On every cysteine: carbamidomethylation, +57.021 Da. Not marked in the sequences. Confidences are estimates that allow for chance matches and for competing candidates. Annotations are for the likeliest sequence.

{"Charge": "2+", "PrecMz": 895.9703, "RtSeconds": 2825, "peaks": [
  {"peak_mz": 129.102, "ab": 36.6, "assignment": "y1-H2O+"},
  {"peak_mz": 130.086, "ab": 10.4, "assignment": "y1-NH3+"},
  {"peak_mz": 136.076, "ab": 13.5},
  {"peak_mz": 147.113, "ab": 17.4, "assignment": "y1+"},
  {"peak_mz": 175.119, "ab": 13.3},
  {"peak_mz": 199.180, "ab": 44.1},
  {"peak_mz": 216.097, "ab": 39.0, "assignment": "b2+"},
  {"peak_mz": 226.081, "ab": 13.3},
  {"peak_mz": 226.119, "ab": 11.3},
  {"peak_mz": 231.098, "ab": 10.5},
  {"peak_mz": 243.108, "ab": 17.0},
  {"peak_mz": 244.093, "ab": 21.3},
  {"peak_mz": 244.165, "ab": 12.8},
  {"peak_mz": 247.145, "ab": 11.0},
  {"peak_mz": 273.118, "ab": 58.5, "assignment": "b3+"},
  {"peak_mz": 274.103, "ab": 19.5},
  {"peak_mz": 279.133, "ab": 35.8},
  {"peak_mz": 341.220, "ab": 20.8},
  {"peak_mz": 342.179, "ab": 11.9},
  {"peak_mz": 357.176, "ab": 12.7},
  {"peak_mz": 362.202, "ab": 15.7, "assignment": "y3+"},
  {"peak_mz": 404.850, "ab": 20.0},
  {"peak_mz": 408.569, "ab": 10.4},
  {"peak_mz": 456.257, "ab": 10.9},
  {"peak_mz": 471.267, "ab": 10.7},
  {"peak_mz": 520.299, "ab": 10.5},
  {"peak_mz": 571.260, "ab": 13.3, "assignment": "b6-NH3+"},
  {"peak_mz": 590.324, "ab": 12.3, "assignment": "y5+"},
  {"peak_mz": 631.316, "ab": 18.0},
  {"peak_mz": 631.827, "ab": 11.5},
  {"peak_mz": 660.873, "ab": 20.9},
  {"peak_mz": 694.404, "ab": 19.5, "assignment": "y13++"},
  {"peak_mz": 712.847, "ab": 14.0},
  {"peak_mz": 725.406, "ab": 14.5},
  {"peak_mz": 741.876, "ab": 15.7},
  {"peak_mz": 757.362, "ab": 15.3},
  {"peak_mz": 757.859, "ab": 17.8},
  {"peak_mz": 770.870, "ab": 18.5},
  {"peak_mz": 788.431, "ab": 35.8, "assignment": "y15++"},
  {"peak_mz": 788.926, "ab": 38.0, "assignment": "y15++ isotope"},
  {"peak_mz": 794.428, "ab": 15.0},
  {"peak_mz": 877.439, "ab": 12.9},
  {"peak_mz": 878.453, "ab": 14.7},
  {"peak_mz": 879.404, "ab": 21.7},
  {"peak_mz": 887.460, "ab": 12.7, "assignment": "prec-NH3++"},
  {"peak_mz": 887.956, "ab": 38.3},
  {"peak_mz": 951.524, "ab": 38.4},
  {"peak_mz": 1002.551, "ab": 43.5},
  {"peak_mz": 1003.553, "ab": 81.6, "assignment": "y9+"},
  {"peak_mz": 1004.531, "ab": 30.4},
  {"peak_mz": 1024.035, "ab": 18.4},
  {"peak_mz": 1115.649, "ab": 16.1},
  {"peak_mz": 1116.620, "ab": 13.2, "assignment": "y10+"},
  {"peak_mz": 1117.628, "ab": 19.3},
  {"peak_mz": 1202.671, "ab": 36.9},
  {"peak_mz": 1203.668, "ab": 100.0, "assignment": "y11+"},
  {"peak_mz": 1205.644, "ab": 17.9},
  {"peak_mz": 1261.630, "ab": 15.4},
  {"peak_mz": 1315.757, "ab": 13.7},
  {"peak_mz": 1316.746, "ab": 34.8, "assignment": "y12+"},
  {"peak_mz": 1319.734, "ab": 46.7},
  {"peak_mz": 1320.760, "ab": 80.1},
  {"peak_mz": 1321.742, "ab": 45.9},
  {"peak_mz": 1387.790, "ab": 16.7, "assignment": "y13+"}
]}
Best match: SQGMALSLGDKIN[Deamidated]LSQK
Confidence: moderate
Close rivals: SQGMALSLGDKINLSQ[Deamidated]K - very weak
Same sequence; the site is what is uncertain.
Neutral mass: 1789.926 Da

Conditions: Taxon: Homo sapiens. Protease for the digest: trypsin. The experiment used HCD for fragmentation.